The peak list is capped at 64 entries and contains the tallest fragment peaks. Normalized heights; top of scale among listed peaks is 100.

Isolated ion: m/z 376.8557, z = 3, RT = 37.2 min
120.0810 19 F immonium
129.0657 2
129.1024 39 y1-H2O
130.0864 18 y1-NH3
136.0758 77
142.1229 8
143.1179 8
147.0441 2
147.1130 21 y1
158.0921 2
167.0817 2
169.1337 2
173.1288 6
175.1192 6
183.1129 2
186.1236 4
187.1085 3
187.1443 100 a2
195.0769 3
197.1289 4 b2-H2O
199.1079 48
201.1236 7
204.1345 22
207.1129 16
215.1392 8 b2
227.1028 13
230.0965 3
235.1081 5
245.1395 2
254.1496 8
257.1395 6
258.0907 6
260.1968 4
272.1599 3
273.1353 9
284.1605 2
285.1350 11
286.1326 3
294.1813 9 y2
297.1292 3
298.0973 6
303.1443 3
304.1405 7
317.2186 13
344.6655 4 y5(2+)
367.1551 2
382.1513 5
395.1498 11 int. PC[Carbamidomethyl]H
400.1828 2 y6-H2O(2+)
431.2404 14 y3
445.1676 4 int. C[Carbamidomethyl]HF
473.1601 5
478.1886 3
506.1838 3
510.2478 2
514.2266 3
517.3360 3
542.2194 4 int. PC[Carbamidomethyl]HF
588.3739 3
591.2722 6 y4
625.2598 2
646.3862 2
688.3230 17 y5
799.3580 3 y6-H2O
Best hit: TLPEPC[Carbamidomethyl]HFK 0.99
Modifications: carbamidomethylation on C6
Calculated monoisotopic mass: 1127.5434 Da
Precursor mass error: +1.7 ppm
Matched intensity: 44%
Bonds covered: 6 of 8
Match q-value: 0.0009
Order not shown by the fragments: T1-L2, P3-E4

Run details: Proteins were digested with trypsin. Which instrument and fragmentation? Q Exactive and HCD.